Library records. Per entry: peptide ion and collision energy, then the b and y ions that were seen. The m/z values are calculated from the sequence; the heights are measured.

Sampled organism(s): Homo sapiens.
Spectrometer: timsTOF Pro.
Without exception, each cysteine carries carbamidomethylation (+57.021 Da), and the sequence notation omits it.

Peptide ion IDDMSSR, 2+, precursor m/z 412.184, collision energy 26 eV
262.151 42 y2
344.145 47 b3
349.183 100 y3
480.223 59 y4
595.250 28 y5
710.277 91 y6

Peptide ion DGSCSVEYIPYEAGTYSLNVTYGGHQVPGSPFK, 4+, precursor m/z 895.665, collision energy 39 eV
632.340 100 y6
637.320 75 y12(2+)
687.844 73 y13(2+)
731.409 55 y7
735.261 44 b7
737.378 42 y14(2+)
794.399 87 y15(2+)
898.325 53 b8
975.989 59 y18(2+)
1011.409 53 b9
1053.548 88 y10
1090.542 68 y21(2+)
1108.462 39 b10
1155.063 78 y22(2+)

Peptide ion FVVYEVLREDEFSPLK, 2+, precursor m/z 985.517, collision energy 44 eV
346.213 79 b3
357.250 52 y3
444.282 96 y4
591.350 69 y5
1379.684 100 b11